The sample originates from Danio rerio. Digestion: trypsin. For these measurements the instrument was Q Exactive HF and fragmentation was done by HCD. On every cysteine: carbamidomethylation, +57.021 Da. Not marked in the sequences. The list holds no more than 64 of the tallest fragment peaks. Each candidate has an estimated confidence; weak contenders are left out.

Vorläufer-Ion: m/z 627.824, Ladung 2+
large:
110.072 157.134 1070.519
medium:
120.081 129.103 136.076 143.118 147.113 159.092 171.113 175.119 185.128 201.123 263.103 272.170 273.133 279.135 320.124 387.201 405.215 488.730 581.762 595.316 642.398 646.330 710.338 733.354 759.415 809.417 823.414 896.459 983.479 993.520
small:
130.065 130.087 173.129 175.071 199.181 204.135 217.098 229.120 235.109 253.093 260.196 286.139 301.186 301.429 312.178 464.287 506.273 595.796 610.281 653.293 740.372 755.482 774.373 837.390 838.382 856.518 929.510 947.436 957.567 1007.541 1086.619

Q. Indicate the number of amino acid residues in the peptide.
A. The peptide has 12 residues.

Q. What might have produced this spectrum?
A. AISSSVDMGFIK, confident, 99%

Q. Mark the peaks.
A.
120.08 imm F
129.10 y1-H2O
130.09 y1-NH3
147.11 y1
157.13 a2
185.13 b2
260.20 y2
405.22 y7²⁺
464.29 y4
809.42 y7
896.46 y8
983.48 y9
1070.52 y10